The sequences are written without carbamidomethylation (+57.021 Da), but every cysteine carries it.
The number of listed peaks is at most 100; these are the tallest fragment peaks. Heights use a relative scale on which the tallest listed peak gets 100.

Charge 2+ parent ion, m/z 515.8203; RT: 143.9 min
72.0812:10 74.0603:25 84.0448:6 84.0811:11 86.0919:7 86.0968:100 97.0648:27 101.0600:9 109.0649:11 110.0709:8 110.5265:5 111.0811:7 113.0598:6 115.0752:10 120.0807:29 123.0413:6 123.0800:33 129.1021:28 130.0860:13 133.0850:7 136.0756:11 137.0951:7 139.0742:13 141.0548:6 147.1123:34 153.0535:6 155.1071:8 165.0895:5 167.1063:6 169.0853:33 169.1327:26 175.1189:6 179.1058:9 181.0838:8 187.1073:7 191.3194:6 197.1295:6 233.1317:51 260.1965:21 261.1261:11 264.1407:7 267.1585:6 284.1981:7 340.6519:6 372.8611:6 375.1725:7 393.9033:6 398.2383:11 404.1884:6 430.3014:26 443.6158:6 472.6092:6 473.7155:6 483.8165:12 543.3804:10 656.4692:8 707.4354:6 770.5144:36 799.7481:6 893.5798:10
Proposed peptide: M(ox)LNLLGILK (0.99)
Mods: oxidation on M1; Chemical formula: C47H87N11O12S; Bond coverage: 6 of 8; Source protein: Intraflagellar transport protein 81 homolog (Ift81, O35594); Position in protein: 65-73; Observed mass: 1029.626 Da; Order taken from the database: M1-L2, G6-I7
Annotation: 86.0968: L/I immonium, 233.1317: a(2), 770.5144: y(7), 147.1123: y(1), 129.1021: y(1)-H2O, 430.3014: y(4), 260.1965: y(2), 130.0860: y(1)-NH3, 483.8165: p-CH4SO++, 84.0811: K-NH3 immonium, 398.2383: NLLG internal, 261.1261: b(2), 543.3804: y(5), 656.4692: y(6), 284.1981: LLG internal, 375.1725: b(3), 197.1295: b(2)-CH4SO

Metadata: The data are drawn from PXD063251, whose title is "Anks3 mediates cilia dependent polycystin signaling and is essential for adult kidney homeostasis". Sample from Mus musculus. Sample conditions: strain: Pkd1 flox/flox; Pax8rtTA; TetOCre; material: primary kidney cell culture; extract: anti-Anks3 immunoprecipitate, 75 kDa gel band. Protein digestion was performed with trypsin. Which instrument? Q Exactive Plus.